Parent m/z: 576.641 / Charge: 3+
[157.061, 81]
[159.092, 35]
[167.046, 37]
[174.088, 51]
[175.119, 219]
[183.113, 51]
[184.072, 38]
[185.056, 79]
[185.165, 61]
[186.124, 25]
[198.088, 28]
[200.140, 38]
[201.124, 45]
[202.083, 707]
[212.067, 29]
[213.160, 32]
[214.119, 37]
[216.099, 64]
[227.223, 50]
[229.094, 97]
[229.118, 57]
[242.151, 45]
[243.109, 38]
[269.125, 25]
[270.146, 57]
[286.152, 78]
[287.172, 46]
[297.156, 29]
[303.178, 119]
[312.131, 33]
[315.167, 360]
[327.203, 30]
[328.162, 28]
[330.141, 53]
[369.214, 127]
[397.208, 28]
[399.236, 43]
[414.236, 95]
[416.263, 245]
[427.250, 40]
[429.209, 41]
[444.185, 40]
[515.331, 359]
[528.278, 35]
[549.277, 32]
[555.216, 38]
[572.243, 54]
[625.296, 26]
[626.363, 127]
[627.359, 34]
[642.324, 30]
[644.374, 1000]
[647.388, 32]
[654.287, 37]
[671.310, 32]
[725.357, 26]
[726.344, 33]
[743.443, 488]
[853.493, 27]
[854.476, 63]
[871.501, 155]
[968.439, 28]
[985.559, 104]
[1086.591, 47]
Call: SNLVNNTNQVEVLQR
Estimated probability: 0.99
Not ruled out: none
Elemental formula: C71H122N24O26 | Theoretical neutral mass: 1726.8962 Da | Matched intensity: 86% | Cleavages seen: 12 of 14 | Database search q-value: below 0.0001 | Order not shown by the fragments: S1-N2, T7-N8
Assignments:
175.119 → y1
303.178 → y2
416.263 → y3
515.331 → y4
644.374 → y5
743.443 → y6
871.501 → y7
1086.591 → y9
202.083 → b2
315.167 → b3
414.236 → b4
528.278 → b5
642.324 → b6
286.152 → y2-NH3
399.236 → y3-NH3
626.363 → y5-H2O
853.493 → y7-H2O
854.476 → y7-NH3
427.250 → y7-H2O(2+)
184.072 → b2-H2O
185.056 → b2-NH3
297.156 → b3-H2O
397.208 → b4-NH3
625.296 → b6-NH3
725.357 → b7-H2O
726.344 → b7-NH3
968.439 → b9-NH3
174.088 → a2
287.172 → a3
185.165 → LV-CO internal
186.124 → VN-CO internal
198.088 → NT-H2O internal
201.124 → VE-CO internal
213.160 → LV internal
214.119 → VN internal
216.099 → NT internal
229.094 → NN internal
229.118 → VE internal
242.151 → LQ internal
243.109 → NQ internal
312.131 → NNT-H2O internal
327.203 → NLV internal
328.162 → VNN internal
330.141 → NNT internal
429.209 → VNNT internal
444.185 → NNTN internal

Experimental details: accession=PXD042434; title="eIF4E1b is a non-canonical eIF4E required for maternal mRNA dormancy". The sample derives from Danio rerio. Digestion protease: trypsin. MS2 fragmentation method: HCD.